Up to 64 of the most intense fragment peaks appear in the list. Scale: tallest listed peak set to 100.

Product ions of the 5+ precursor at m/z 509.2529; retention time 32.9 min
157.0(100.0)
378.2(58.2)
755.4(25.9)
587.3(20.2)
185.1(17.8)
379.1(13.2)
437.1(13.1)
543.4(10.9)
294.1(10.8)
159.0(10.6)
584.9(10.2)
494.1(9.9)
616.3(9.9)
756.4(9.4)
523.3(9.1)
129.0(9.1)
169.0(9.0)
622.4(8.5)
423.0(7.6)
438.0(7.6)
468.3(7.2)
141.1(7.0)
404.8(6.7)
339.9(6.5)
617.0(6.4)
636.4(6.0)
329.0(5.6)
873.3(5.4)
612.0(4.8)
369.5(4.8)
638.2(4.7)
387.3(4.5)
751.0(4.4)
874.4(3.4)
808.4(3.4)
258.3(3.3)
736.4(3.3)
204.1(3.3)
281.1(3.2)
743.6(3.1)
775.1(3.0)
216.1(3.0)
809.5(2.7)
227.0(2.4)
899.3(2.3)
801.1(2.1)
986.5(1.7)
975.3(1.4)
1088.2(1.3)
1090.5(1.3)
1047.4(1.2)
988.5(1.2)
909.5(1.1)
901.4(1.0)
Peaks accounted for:
185.1	a_2
437.1	b_8++
543.4	b_10++
584.9	b_11-H2O++
494.1	b_9++
523.3	y_4
129.0	y_1-H2O
622.4	y_5
404.8	y_7++
636.4	b_12-H2O++
873.3	b_8
874.4	b_8 13C
736.4	b_7
204.1	y_2
986.5	b_9
909.5	y_8
Interpretation: VLHEAEGHIVTCETNTGEVYRGK
Confidence: confident, 99%
Other contenders: none found
Mods: none
Backbone bonds with an ion: 9 of 22
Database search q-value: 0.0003
Organism: Mus musculus
Neutral mass: 2541.228 Da
Order not fixed by the main ion series: V1-G7, T11-N15, G17-E18, Y20-R21, G22-K23

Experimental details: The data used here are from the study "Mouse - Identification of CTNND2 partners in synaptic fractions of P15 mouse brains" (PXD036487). This sample is of Mus musculus origin. Recorded for this sample: strain: Swiss; material: brain synaptic membrane fraction; time: postnatal day 15. The digestion used trypsin. The peptide ions were fragmented by HCD; the mass spectrometer was Orbitrap Fusion. Fragment masses are of low resolution, good to about 0.5 m/z.